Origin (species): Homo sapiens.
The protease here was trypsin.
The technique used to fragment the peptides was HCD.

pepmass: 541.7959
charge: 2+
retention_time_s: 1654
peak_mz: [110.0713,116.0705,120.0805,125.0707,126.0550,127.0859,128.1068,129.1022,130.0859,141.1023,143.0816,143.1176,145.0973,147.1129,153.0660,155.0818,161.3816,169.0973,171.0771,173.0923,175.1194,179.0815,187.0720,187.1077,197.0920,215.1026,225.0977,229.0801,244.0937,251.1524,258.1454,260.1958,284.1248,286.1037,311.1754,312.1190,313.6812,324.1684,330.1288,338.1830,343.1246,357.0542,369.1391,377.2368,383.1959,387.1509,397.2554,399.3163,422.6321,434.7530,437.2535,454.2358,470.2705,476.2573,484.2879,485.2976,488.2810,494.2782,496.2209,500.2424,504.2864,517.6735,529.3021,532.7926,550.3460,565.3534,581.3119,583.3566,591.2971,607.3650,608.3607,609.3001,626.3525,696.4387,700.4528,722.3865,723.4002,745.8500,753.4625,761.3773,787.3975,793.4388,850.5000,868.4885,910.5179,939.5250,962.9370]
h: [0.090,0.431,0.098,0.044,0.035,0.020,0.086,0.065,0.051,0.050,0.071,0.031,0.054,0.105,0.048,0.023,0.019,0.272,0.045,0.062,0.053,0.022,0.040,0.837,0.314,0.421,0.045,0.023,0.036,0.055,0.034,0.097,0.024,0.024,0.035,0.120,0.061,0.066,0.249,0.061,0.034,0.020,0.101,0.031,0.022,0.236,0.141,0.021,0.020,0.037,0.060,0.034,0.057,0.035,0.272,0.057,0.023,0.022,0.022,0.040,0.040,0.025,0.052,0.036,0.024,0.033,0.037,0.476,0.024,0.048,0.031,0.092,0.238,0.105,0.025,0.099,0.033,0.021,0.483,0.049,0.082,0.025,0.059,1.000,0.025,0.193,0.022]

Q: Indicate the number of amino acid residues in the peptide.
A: 10 residues in total.

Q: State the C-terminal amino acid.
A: Lysine, symbol K.

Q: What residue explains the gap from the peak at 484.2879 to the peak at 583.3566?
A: The match is valine (V): gap 99.0687, residue mass 99.0684.

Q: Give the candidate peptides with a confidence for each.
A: [+42.0106]-TADGIVSHLK, probability 99%

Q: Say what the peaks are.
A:
110.0713: imm H
116.0705: a1
129.1022: y1-H2O
130.0859: y1-NH3
147.1129: y1
187.0720: int AD
187.1077: a2
197.0920: b2-H2O
215.1026: b2
225.0977: int SH
244.0937: int ADG
251.1524: int HL
260.1958: y2
312.1190: b3-H2O
324.1684: int VSH
330.1288: b3
338.1830: int SHL
369.1391: b4-H2O
377.2368: y7^2
387.1509: b4
397.2554: y3
437.2535: int IVSH
470.2705: y9^2
484.2879: y4
532.7926: prec-H2O^2
583.3566: y5
696.4387: y6
753.4625: y7
868.4885: y8
939.5250: y9

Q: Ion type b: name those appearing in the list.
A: b2, b3 and b4.

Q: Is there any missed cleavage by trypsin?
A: There are none.

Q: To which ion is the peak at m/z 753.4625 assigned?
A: The signal at m/z 753.4625 is annotated y7: the last 7 residues (GIVSHLK), charge 1+.

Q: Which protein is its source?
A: Protein disulfide-isomerase A3 (PDIA3, P30101), residues 120 to 129.